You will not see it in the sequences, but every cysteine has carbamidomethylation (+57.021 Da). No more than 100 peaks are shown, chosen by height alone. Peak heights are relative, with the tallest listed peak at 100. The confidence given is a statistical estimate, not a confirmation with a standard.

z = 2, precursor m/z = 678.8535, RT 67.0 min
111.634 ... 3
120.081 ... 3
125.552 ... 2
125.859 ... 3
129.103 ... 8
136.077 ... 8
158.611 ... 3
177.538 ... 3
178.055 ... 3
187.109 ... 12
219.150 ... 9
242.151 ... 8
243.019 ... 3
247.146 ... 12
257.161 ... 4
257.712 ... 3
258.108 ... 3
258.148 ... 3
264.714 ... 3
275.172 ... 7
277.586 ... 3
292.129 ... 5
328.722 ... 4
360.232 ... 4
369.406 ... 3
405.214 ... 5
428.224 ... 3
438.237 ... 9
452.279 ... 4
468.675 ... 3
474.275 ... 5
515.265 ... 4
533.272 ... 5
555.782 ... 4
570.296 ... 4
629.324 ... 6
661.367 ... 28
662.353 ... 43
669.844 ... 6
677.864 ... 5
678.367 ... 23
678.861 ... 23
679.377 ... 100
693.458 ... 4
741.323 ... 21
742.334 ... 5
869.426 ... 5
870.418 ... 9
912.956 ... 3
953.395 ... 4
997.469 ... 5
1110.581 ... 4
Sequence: VFLQKPYNM[+31.9898]GK (confidence 85%)
Modifications: dioxidation on M9 | Chemical formula: C62H97N15O17S | Precursor mass error: +1.2 ppm | Share of listed intensity explained: 28% | Cleavages seen: 5 of 10 | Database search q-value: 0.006 | Species: Saccharomyces cerevisiae
Peak labels: 741.323 -> y6, 869.426 -> y7, 997.469 -> y8, 1110.581 -> y9, 555.782 -> y9++, 629.324 -> y10++, 247.146 -> b2, 360.232 -> b3, 129.103 -> y1-H2O, 187.109 -> y2-NH3, 219.150 -> a2, 669.844 -> parent-H2O++, 678.861 -> parent++, 120.081 -> imm(F), 136.077 -> imm(Y)

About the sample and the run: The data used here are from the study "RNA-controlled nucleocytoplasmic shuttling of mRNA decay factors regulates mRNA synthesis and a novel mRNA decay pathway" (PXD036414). Organism of origin: Saccharomyces cerevisiae. The sample: treatment: anti-FLAG pull-down (bait Xrn1-FLAG); extract: SDS-PAGE in-gel tryptic digest. Protease used: trypsin. These are HCD spectra acquired on Q Exactive.